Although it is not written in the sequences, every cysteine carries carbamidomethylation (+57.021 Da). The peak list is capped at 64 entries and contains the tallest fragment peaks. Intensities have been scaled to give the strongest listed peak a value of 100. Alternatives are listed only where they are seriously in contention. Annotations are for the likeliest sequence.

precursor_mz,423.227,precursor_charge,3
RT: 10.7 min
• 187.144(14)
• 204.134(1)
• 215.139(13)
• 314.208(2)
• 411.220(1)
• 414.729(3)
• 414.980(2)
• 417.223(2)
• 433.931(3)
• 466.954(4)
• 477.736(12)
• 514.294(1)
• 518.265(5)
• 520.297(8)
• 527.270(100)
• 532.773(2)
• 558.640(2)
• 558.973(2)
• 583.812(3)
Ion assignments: 204.134 = y2; 477.736 = y9(2+); 527.270 = y10(2+); 583.812 = y11(2+); 215.139 = b2; 314.208 = b3; 532.773 = b10(2+); 518.265 = y10-H2O(2+); 187.144 = a2; 417.223 = precursor-H2O(3+)
Top candidate: TLVTHQTGPEGK, 0.90
Calculated mass: 1266.6568 Da
Backbone bonds with an ion: 4 of 11
From protein: Succinate--CoA ligase [ADP-forming] subunit beta (sucC, P66871)
Taxon: Staphylococcus aureus
Measured neutral mass: 1266.659 Da
Order not shown by the fragments: T4-E10, G11-K12

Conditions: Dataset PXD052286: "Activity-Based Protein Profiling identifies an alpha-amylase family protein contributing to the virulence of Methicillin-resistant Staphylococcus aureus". Species: Staphylococcus aureus. Live cells labelled with biotinylated probes (2 µM) or DMSO, lysed in RIPA, streptavidin enrichment, on-bead trypsin digestion, C18 cleanup; nanoLC C18 60 min gradient, Orbitrap Exploris 480 DDA Top20; Proteome Discoverer 2.5. Sample details: strain: USA300 JE2; material: cells; medium: tryptic soy agar with 100 mM MgCl2; time: 24 h growth; extract: streptavidin enrichment of probe-labelled proteins. Protein digestion was performed with trypsin. Method used for fragmentation: CID.